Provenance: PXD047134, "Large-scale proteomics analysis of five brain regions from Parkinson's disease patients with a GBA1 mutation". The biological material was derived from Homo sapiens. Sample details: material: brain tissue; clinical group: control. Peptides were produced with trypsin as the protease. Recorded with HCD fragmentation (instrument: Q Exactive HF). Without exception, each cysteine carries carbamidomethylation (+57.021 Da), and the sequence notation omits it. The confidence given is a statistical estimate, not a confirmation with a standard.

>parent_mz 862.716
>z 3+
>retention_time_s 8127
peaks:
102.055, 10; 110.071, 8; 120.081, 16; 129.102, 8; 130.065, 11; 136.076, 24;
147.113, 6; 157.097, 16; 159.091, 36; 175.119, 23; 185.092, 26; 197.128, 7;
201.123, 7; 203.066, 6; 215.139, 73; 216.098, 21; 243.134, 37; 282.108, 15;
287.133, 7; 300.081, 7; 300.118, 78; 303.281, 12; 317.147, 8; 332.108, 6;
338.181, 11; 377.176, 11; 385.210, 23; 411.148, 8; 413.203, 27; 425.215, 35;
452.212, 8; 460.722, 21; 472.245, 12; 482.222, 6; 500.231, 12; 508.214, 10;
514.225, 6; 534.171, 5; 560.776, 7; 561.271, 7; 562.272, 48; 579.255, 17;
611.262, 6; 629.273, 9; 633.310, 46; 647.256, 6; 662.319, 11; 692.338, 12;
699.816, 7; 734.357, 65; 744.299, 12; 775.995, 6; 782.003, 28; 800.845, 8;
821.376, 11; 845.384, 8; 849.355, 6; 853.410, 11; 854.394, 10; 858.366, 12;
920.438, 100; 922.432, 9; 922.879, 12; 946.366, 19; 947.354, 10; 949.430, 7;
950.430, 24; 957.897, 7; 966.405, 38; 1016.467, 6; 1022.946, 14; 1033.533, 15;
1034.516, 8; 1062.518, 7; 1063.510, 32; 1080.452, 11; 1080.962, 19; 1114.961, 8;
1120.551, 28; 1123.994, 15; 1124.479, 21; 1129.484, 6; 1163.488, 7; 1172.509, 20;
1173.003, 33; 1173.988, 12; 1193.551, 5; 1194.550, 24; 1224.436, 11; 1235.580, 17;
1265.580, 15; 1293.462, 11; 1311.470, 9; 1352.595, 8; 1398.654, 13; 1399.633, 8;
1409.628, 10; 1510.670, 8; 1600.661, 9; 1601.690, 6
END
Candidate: LEPSDLSEDSDYDSIWTAHSYR (confidence 0.99)
PTMs: none; Calculated mass: 2585.1194 Da; Explained intensity: 64%; Protein's organism: Homo sapiens; Order taken from the database: L1-E2, P3-S4, S10-D11
Fragment annotation:
- y1 +R, 175.119
- y2 +Y, 338.181
- y3 +S, 425.215
- y4 +H, 562.272
- y5 +A, 633.310
- y6 +T, 734.357
- y7 +W, 920.438
- y7++, 460.722
- y8 +I, 1033.533
- y9 +S, 1120.551
- y9++, 560.776
- y10 +D, 1235.580
- y11 +Y, 1398.654
- y11++, 699.816
- y13++ +SD, 800.845
- y14++ +D, 858.366
- y15++ +E, 922.879
- y16++ +S, 966.405
- y17++ +L, 1022.946
- y18++ +D, 1080.452
- y20++ +PS, 1172.509
- y20+++, 782.003
- b2 +LE, 243.134
- y7-NH3++, 452.212
- y14-H2O++, 849.355
- y16-NH3++, 957.897
- y19-H2O++, 1114.961
- y20-H2O++, 1163.488
- a2, 215.139
- internal-PS-CO, 157.097
- internal-PS, 185.092
- internal-LS, 201.123
- internal-SD, 203.066
- internal-PSD-H2O, 282.108
- internal-PSD, 300.118
- internal-SED, 332.108
- internal-PSDL, 413.203
- internal-PSDLS, 500.231
- internal-PSDLSE, 629.273
- immonium E, 102.055
- immonium H, 110.071
- immonium Y, 136.076
- immonium W, 159.091
- y18++ isotope, 1080.962
- y20++ isotope, 1173.003